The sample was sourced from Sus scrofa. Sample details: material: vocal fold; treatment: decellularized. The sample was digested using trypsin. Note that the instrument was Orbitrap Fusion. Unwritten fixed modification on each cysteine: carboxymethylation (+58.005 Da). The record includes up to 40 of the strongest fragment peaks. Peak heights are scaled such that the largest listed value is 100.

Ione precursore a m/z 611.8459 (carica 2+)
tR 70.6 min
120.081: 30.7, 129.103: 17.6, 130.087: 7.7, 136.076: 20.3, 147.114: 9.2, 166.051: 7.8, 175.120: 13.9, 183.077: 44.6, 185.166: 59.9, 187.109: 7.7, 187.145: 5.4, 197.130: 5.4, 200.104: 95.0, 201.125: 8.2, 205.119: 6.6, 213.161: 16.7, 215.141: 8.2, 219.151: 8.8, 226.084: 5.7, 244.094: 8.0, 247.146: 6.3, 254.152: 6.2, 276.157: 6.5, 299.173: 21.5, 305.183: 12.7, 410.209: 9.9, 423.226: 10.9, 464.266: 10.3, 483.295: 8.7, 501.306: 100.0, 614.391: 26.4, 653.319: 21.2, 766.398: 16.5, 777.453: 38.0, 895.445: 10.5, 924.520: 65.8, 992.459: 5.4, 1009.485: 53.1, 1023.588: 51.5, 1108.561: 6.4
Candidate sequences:
#1 AQVFYLPVGTK | confident, 99%
Mods: none | Molecular formula: C59H91N13O15 | Monoisotopic mass: 1221.6758 Da | Intensity explained: 67% | Observed mass: 1221.677 Da | Order not fixed by the main ion series: A1-Q2, P7-V8, G9-T10
Fragment ions:
120.081: 30.7 (immonium F), 129.103: 17.6 (y1-H2O), 130.087: 7.7 (y1-NH3), 136.076: 20.3 (immonium Y), 147.114: 9.2 (y1), 166.051: 7.8 (unknown), 175.120: 13.9 (unknown), 183.077: 44.6 (b2-NH3), 185.166: 59.9 (unknown), 187.109: 7.7 (unknown), 187.145: 5.4 (unknown), 197.130: 5.4 (int PV), 200.104: 95.0 (b2), 201.125: 8.2 (unknown), 205.119: 6.6 (unknown), 213.161: 16.7 (unknown), 215.141: 8.2 (unknown), 219.151: 8.8 (int VF-CO), 226.084: 5.7 (unknown), 244.094: 8.0 (unknown), 247.146: 6.3 (int VF), 254.152: 6.2 (int PVG), 276.157: 6.5 (unknown), 299.173: 21.5 (b3), 305.183: 12.7 (y3), 410.209: 9.9 (int VFY), 423.226: 10.9 (unknown), 464.266: 10.3 (unknown), 483.295: 8.7 (y5-H2O), 501.306: 100.0 (y5), 614.391: 26.4 (y6), 653.319: 21.2 (unknown), 766.398: 16.5 (unknown), 777.453: 38.0 (y7), 895.445: 10.5 (unknown), 924.520: 65.8 (y8), 992.459: 5.4 (unknown), 1009.485: 53.1 (unknown), 1023.588: 51.5 (y9), 1108.561: 6.4 (unknown)